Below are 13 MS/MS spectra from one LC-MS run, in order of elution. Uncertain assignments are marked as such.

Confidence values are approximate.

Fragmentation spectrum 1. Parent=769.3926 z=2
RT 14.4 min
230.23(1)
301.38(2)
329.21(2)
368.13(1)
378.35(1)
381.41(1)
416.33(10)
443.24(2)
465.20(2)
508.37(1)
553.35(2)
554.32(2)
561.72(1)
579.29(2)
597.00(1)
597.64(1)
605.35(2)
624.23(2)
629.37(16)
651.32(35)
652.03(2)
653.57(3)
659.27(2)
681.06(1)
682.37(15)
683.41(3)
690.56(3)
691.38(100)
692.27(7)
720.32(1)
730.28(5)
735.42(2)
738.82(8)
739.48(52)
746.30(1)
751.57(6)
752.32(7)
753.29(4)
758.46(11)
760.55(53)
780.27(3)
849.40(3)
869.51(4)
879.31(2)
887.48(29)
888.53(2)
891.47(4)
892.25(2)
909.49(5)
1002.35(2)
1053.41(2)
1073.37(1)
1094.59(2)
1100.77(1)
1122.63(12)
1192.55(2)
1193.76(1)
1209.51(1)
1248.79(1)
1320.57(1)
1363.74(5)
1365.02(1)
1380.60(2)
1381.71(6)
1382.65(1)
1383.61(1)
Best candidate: none found
Neutral mass: 1536.771 Da

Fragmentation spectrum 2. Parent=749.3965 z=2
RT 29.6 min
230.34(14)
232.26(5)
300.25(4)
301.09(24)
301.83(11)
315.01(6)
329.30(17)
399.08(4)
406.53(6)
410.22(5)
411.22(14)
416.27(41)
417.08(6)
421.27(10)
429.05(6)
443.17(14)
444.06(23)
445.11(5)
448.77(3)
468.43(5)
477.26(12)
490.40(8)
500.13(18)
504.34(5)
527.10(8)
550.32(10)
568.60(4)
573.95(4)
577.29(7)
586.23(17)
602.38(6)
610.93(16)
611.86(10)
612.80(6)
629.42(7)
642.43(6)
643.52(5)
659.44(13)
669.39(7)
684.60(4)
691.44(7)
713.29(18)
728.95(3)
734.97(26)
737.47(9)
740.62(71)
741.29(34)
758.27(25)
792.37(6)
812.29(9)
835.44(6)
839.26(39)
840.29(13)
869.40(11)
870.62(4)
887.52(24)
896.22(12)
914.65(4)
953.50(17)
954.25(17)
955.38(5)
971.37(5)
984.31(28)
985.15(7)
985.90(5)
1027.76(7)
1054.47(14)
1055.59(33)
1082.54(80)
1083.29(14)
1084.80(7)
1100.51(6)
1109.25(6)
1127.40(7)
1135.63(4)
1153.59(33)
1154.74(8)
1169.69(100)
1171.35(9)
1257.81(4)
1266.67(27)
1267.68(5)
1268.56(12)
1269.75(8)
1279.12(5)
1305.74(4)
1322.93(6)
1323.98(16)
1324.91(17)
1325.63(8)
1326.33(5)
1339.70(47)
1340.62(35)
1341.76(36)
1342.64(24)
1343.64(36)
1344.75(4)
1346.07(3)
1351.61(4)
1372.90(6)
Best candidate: (+229.16)-VNAD(-18.01)EVGGEALGR, 0.85; or (+229.16)-VNADE(-18.01)VGGEALGR, 0.05
Neutral mass: 1496.778 Da
Matched peaks under the best match:
232.26,y2
416.27,y4
602.38,y6
301.83,y6^2
659.44,y7
887.52,y9
1055.59,y11
1169.69,y12
329.30,b1
443.17,b2
953.50,b8
1082.54,b9
1153.59,b10
1266.67,b11
642.43,y7-17
1135.63,b10-18
1305.74,b12-18
740.62,precursor-18^2
417.08,y4+i
1154.74,b10+i
1267.68,b11+i

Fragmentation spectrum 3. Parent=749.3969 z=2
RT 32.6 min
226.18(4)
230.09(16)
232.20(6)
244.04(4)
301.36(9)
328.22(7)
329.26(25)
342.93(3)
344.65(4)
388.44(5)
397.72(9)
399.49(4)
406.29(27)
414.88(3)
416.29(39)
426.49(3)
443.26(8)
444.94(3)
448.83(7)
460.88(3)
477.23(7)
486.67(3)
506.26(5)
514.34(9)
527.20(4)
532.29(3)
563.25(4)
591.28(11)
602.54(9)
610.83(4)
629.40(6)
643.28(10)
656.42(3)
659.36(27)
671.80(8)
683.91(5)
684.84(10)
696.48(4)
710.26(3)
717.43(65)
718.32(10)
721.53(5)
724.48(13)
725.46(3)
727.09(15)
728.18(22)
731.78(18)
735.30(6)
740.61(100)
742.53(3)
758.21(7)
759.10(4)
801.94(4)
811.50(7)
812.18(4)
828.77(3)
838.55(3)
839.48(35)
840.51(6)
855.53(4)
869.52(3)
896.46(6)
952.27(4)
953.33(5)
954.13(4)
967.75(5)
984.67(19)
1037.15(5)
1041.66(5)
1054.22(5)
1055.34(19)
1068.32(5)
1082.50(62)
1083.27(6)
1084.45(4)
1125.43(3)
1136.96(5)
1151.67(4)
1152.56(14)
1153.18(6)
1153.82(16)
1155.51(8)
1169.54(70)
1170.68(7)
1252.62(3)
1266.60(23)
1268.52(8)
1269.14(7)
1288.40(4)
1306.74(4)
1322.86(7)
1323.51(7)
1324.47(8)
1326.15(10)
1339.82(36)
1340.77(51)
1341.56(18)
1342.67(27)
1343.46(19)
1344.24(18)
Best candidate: (+229.16)-VNADE(-18.01)VGGEALGR, 0.80; or (+229.16)-VNAD(-18.01)EVGGEALGR, 0.05
Neutral mass: 1496.779 Da
Matched peaks under the best match:
232.20,y2
416.29,y4
602.54,y6
659.36,y7
869.52,y9
984.67,y10
1169.54,y12
329.26,b1
443.26,b2
514.34,b3
629.40,b4
839.48,b6
896.46,b7
1082.50,b9
1266.60,b11
328.22,y3-17
1152.56,y12-17
1306.74,b12-17
301.36,a1
811.50,a6
740.61,precursor-18^2
840.51,b6+i
1170.68,y12+i

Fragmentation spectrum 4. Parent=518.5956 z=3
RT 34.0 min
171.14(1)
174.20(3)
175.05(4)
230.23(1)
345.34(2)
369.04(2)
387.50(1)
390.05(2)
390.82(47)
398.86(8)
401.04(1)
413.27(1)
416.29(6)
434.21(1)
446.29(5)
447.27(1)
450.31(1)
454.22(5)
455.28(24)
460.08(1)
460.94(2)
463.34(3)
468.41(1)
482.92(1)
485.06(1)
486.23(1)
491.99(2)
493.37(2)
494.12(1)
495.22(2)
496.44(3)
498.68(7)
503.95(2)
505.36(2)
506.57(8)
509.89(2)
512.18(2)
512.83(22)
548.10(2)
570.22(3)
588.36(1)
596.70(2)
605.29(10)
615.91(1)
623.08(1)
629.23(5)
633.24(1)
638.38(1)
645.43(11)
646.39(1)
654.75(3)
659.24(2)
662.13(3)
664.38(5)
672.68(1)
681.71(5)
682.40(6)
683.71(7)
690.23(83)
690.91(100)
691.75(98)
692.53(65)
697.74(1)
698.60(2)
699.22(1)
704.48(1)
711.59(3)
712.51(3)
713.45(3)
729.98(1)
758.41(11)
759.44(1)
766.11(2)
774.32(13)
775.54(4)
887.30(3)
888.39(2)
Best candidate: (+229.16)-VNSDEVGGEALGR, carrying a sodium ion in place of a proton (+21.982 Da) at an undetermined site, 0.90
Neutral mass: 1552.765 Da
Matched peaks:
175.05,y1
416.29,y4
390.82,y8^2
455.28,y9^2
645.43,b4
774.32,b5
605.29,b10^2
690.23,b12^2
646.39,b4+i

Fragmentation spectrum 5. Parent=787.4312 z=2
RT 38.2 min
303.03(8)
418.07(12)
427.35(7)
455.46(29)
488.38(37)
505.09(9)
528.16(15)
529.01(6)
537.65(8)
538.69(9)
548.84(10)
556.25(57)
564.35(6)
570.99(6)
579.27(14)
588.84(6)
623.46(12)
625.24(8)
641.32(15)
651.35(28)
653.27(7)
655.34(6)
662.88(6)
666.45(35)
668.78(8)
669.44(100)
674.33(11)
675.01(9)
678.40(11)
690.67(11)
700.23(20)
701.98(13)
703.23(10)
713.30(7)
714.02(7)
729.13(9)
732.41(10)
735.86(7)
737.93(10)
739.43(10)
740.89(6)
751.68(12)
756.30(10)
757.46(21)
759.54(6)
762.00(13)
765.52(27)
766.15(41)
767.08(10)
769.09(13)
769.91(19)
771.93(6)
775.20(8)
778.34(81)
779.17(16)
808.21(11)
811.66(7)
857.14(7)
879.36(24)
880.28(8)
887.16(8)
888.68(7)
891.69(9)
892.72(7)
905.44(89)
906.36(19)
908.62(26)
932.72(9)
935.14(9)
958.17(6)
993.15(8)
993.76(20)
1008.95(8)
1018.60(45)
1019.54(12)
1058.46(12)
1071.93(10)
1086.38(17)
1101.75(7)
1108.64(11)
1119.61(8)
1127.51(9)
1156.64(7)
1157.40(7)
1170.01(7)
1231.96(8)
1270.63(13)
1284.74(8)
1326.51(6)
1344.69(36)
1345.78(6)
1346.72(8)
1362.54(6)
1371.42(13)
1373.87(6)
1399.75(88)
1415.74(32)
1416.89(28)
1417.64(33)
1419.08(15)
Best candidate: (+229.16)-PQTLPLNYQDR, 0.99
Protein match: Gamma-tubulin complex component 3 (Tubgcp3, P58854)
Neutral mass: 1572.848 Da
Matched peaks:
418.07,y3
808.21,y6
905.44,y7
1018.60,y8
1119.61,y9
455.46,b2
556.25,b3
669.44,b4
879.36,b6
993.76,b7
1156.64,b8
1284.74,b9
1399.75,b10
564.35,y4-17
651.35,b4-18
427.35,a2
528.16,a3
641.32,a4
778.34,precursor-18^2
880.28,b6+i
906.36,y7+i
1019.54,y8+i

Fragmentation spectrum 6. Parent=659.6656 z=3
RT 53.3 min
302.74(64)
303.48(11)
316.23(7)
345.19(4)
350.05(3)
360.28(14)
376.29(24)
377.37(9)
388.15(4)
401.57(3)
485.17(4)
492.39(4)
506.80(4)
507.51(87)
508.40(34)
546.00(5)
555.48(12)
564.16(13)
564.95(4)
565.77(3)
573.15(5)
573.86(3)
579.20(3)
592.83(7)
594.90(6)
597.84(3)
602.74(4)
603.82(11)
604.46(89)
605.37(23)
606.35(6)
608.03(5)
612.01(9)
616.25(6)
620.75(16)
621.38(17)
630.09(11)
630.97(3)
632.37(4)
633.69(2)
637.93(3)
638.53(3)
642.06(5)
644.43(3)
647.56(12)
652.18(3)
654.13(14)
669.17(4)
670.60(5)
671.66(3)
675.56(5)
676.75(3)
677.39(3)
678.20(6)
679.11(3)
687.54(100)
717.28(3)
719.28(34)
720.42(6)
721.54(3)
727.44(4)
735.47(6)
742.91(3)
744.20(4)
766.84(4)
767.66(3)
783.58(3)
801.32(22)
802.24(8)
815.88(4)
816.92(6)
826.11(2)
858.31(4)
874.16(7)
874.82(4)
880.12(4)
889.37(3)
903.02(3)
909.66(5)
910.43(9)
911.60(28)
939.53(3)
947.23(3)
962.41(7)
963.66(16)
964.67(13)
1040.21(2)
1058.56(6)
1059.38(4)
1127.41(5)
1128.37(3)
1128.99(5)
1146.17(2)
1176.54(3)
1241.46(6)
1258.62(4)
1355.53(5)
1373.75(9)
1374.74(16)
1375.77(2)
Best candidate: EAFEETHLTSLDPMK(+229.16), 0.99
Protein match: Pyridoxine-5'-phosphate oxidase (Pnpo, Q91XF0)
Neutral mass: 1975.975 Da
Matched peaks:
376.29,y1
507.51,y2
604.46,y3
302.74,y3^2
719.28,y4
360.28,y4^2
1058.56,b9
1258.62,b11
630.09,b11^2
1373.75,b12
687.54,b12^2
801.32,b14^2
620.75,b11-18^2
654.13,precursor-18^3
508.40,y2+i
605.37,y3+i
720.42,y4+i
1059.38,b9+i

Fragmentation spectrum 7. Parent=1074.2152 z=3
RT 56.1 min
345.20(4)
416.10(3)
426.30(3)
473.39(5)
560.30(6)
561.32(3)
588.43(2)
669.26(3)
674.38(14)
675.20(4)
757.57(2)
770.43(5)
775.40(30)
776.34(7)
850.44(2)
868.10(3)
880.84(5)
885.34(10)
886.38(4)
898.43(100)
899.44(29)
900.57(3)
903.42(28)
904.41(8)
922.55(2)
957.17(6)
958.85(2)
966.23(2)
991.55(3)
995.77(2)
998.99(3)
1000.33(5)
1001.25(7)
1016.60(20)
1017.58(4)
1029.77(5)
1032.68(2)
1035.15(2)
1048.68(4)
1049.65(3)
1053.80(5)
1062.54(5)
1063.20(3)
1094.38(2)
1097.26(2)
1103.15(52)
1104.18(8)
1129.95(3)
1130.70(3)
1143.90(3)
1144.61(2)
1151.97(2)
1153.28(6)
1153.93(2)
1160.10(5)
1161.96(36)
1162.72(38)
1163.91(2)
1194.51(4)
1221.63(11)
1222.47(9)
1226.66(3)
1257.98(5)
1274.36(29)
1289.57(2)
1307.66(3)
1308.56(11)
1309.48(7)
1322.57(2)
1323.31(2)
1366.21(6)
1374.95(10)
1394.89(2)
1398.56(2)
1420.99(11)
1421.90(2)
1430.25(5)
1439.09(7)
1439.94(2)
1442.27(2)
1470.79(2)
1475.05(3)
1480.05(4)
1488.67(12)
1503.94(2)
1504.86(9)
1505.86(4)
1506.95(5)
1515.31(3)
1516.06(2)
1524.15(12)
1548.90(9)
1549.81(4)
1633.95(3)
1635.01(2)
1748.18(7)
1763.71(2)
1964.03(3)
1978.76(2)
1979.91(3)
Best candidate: (+229.16)-PVQDTQPPESPVENSEQLLQTNSGAVAR, 0.99
Protein match: Mitochondrial antiviral-signaling protein (Mavs, Q8VCF0)
Neutral mass: 3219.624 Da
Matched peaks:
345.20,y3
473.39,y5
560.30,y6
674.38,y7
775.40,y8
903.42,y9
1016.60,y10
957.17,y18^2
1161.96,y22^2
426.30,b2
770.43,b5
898.43,b6
1221.63,b9
1308.56,b10
1504.86,b12
1633.95,b13
1964.03,b16
1103.15,b18^2
1274.36,b21^2
1374.95,b23^2
1488.67,b26^2
1524.15,b27^2
561.32,y6+i
675.20,y7+i
776.34,y8+i
899.44,b6+i
904.41,y9+i
1017.58,y10+i
1222.47,b9+i
1309.48,b10+i
1505.86,b12+i
1635.01,b13+i

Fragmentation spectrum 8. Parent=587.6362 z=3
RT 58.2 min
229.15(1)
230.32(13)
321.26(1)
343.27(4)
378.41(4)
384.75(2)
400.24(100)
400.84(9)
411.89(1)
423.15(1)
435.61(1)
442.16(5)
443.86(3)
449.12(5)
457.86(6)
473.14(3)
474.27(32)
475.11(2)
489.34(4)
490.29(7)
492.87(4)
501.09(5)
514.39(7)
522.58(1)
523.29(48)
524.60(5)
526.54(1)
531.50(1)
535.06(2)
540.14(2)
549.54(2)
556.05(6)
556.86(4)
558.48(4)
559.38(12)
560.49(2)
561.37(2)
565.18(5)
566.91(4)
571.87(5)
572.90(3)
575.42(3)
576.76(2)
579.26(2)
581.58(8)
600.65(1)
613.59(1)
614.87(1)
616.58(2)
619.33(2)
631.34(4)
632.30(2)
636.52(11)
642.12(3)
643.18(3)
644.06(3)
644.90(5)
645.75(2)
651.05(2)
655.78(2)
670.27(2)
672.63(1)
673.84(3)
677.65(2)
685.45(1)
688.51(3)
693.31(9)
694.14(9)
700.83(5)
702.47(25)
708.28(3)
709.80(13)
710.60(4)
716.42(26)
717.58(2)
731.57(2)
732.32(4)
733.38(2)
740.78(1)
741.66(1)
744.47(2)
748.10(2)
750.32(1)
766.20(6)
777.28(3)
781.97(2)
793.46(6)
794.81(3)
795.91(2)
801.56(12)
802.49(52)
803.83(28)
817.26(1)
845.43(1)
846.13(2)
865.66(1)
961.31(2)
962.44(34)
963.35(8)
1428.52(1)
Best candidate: (+229.16)-LMIEMDGTENK(+229.16) + a sodium ion in place of a proton (+21.982 Da) (site open), 0.90
Neutral mass: 1759.887 Da
Matched peaks:
490.29,y2
400.24,y5^2
457.86,y6^2
523.29,y7^2
709.80,y10^2
343.27,b1
474.27,b2
716.42,b4
962.44,b6
636.52,b9^2
693.31,b10^2
559.38,a3
581.58,precursor-18^3
475.11,b2+i
717.58,b4+i
963.35,b6+i

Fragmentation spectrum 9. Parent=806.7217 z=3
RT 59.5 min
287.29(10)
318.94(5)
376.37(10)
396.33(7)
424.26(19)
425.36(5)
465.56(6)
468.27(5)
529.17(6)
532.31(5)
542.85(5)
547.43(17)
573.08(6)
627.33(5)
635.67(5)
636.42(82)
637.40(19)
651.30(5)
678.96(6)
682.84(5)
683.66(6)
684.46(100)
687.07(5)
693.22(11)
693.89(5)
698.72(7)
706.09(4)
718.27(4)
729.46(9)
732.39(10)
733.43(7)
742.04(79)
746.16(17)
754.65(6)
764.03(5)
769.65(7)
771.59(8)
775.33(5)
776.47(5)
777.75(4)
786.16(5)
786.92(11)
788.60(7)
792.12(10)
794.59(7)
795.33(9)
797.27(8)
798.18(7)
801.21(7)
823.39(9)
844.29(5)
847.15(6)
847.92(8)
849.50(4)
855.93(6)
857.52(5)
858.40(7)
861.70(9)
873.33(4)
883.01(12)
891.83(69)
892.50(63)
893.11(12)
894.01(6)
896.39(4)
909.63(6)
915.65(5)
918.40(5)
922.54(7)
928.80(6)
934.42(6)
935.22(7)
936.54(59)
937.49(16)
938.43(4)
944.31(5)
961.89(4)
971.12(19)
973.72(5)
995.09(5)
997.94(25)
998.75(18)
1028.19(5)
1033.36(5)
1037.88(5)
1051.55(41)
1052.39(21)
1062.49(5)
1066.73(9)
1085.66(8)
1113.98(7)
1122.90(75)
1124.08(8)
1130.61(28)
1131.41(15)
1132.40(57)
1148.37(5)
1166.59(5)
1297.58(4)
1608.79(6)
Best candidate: (+229.16)-GHPDLQGQPADDIFESIGDR + a sodium ion in place of a proton (+21.982 Da) (site open), 0.90
Protein match: Protein ERGIC-53 (Lman1, Q9D0F3)
Neutral mass: 2417.143 Da
Matched peaks:
547.43,y5
823.39,y7
936.54,y8
1051.55,y9
678.96,y12^2
771.59,y14^2
891.83,y16^2
997.94,y18^2
1066.73,y19^2
287.29,b1
424.26,b2
636.42,b4
684.46,b11^2
742.04,b12^2
1122.90,b19^2
883.01,y16-18^2
971.12,b16-18^2
396.33,a2
849.50,a6
425.36,b2+i
637.40,b4+i
937.49,y8+i
1052.39,y9+i

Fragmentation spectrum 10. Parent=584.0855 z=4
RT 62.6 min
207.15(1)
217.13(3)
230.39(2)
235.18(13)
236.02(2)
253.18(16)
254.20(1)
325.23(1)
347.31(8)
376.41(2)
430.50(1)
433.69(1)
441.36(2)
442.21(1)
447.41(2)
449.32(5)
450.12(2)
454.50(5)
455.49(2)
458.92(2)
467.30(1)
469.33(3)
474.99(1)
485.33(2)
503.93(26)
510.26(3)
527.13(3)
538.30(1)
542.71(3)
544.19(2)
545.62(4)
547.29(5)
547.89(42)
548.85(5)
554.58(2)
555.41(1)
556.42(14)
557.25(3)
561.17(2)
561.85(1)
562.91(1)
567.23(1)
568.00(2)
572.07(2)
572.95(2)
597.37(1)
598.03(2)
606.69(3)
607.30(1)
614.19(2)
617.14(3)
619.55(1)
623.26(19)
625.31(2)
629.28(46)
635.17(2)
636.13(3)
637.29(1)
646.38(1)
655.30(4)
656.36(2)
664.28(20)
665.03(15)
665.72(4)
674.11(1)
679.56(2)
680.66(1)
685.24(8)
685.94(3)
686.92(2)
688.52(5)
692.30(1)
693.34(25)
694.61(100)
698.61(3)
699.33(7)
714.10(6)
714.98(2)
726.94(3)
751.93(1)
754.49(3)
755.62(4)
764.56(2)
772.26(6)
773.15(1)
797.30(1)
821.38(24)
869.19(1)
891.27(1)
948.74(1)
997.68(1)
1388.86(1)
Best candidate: (+229.16)-AALAHPFFQDVTK(+229.16)PVPH, 0.99
Neutral mass: 2332.313 Da
Matched peaks:
253.18,y2
449.32,y4
454.50,y6^2
503.93,y7^2
821.38,y12^2
547.89,y12^3
556.42,b4
693.34,b5
347.31,b5^2
469.33,b7^2
664.28,b10^2
714.10,b11^2
629.28,b13^3
694.61,b15^3
235.18,y2-18
755.62,b12-18^2
623.26,b13-18^3
450.12,y4+i
557.25,b4+i

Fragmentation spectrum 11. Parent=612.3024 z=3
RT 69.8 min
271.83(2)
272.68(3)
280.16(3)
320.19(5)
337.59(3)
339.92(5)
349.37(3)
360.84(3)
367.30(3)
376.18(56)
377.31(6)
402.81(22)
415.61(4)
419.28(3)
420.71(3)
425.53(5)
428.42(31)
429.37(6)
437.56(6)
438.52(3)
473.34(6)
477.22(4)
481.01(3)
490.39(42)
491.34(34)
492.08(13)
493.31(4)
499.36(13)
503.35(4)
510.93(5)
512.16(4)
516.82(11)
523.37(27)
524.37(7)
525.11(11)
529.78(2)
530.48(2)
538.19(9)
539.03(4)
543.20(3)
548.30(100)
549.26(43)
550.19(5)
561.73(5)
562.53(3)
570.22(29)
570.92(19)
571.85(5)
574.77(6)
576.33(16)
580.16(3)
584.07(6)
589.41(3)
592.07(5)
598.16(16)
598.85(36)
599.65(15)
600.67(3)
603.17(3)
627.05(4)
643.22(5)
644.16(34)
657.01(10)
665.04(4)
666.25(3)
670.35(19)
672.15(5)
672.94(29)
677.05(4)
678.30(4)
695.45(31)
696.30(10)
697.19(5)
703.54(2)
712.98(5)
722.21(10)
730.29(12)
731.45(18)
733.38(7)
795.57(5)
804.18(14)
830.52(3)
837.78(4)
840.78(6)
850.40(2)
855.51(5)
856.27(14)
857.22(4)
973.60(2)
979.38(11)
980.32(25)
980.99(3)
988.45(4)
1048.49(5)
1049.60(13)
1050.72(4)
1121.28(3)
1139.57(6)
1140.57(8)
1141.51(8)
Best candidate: (+229.16)-MLDNFEC(+57.02)FGDK(+229.16) selected as M+1, 0.99
Protein match: Condensin complex subunit 1 (Ncapd2, Q8K2Z4)
Neutral mass: 1833.885 Da (M+1 peak)
Matched peaks:
376.18,y1
548.30,y3
695.45,y4
855.51,y5
428.42,y5^2
589.41,b3
850.40,b5
979.38,b6
490.39,b6^2
1139.57,b7
570.22,b7^2
644.16,b8^2
730.29,b10^2
377.31,y1+i
549.26,y3+i
696.30,y4+i

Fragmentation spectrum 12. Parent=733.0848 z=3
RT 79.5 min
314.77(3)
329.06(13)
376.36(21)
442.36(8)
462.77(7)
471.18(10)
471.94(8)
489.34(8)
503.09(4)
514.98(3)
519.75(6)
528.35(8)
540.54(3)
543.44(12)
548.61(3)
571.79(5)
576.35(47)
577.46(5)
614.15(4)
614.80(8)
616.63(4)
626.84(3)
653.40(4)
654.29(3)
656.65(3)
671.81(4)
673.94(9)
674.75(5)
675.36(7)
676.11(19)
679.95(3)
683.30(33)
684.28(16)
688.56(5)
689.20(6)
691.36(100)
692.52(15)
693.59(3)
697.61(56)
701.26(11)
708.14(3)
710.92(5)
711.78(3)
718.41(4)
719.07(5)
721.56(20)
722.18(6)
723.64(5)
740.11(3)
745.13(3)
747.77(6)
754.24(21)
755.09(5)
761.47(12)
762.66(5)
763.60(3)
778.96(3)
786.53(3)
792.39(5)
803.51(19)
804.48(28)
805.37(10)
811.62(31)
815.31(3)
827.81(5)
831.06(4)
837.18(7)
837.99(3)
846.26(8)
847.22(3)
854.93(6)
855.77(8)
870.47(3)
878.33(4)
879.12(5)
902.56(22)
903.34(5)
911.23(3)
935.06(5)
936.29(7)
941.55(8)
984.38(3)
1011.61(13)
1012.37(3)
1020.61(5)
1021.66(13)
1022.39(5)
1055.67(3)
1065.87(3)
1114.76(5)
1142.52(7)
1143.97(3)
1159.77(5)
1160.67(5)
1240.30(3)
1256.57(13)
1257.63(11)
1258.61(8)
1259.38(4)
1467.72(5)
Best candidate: (+229.16)-VITAFND(-18.01)GLNHLDSLK(+229.16), 0.85
Neutral mass: 2196.233 Da
Matched peaks:
376.36,y1
489.34,y2
576.35,y3
691.36,y4
804.48,y5
941.55,y6
1055.67,y7
719.07,y11^2
792.39,y12^2
935.06,y15^2
329.06,b1
442.36,b2
543.44,b3
761.47,b5
1142.52,b9
1256.57,b10
697.61,b11^2
754.24,b12^2
811.62,b13^2
854.93,b14^2
1011.61,b8-18
902.56,b15-18^2
471.18,y6^2 or y2-18
846.26,b14-18^2 or b14-17^2
577.46,y3+i
692.52,y4+i
762.66,b5+i
805.37,y5+i
1257.63,b10+i

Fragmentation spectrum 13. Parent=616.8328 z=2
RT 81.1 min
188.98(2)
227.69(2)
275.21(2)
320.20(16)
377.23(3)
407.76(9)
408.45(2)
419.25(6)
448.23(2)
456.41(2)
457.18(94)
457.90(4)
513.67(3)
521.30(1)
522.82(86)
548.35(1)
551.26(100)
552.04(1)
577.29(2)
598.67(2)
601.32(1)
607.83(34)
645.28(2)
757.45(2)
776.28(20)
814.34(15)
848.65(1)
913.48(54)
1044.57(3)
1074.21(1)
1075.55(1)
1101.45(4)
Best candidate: (+229.16)-AGVPMEVMGL, 0.99
Neutral mass: 1231.651 Da
Matched peaks:
320.20,y3
419.25,y4
776.28,y7
457.18,b3
814.34,b6
913.48,b7
1044.57,b8
1101.45,b9
607.83,precursor-18^2

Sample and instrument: The study covers Homo sapiens and Mus musculus. Sample conditions: material: sorted blood reticulocytes; method: TMT multiplexed, SPS-MS3 with FAIMS; fraction: BPRP fraction 06. The enzyme used for digestion was trypsin. The peptide ions were fragmented by CID. Fragments were measured at unit resolution, so match them within 0.5 m/z.